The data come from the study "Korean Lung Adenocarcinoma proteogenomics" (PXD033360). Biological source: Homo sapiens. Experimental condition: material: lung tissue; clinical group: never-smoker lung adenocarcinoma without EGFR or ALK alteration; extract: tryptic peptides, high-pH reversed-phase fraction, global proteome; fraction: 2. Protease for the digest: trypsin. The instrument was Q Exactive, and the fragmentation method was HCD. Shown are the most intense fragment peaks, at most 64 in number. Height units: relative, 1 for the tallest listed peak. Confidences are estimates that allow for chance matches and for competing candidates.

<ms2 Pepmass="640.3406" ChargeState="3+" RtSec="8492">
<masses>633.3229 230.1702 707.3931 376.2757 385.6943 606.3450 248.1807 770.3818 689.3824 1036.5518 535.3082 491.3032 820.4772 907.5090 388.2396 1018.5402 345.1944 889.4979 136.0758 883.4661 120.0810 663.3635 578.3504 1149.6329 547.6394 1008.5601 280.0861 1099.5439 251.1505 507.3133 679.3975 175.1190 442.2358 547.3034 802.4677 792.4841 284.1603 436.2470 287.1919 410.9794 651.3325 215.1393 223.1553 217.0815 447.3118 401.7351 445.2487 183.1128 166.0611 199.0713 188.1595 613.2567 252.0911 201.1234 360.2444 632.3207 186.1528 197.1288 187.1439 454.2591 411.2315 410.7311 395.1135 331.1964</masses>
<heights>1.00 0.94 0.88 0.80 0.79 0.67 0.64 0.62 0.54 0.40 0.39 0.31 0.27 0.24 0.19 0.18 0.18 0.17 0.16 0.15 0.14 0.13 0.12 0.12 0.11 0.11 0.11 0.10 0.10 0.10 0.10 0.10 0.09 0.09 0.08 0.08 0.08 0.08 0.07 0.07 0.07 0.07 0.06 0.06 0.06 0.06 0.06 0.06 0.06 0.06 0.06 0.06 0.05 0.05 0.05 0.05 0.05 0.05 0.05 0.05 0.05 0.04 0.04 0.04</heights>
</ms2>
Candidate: unassigned
Precursor neutral mass: 1918.000 Da